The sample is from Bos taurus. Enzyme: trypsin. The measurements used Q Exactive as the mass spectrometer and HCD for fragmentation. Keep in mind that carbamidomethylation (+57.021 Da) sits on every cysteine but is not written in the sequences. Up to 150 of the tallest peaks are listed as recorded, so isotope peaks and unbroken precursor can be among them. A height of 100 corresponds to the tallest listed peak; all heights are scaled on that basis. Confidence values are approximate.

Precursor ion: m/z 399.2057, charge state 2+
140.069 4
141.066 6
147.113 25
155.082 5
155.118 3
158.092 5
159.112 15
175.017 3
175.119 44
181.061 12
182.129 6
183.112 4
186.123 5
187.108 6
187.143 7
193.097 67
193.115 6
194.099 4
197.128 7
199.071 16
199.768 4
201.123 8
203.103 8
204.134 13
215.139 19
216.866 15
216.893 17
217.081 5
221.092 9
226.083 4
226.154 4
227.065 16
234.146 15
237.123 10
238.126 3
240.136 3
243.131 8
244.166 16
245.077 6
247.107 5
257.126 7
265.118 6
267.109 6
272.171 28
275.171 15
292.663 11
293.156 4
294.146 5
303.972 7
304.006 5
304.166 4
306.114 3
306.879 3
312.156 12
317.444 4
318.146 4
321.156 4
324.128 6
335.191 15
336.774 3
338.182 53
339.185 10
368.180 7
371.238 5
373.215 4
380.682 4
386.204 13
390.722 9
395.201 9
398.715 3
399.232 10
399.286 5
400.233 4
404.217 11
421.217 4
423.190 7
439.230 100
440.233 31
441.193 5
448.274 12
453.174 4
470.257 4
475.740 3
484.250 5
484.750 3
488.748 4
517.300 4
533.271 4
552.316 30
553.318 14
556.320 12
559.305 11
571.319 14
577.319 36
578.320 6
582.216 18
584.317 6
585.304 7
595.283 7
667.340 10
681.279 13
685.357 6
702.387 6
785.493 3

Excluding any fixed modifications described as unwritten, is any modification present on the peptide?
No, there is none to report.

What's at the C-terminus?
It is lysine (K).

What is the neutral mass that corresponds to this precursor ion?
(m/z − 1.00728) × 2 = 796.397 Da.

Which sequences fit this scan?
GYEITSK, 98%

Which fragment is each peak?
147.113 y(1), 234.146 y(2), 335.191 y(3), 448.274 y(4), 577.319 y(5), 221.092 b(2), 559.305 y(5)-18, 193.097 a(2), 194.099 a(2) iso1, 578.320 y(5) iso1

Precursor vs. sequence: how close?
+0.2 ppm, based on a calculated m/z of 399.2056.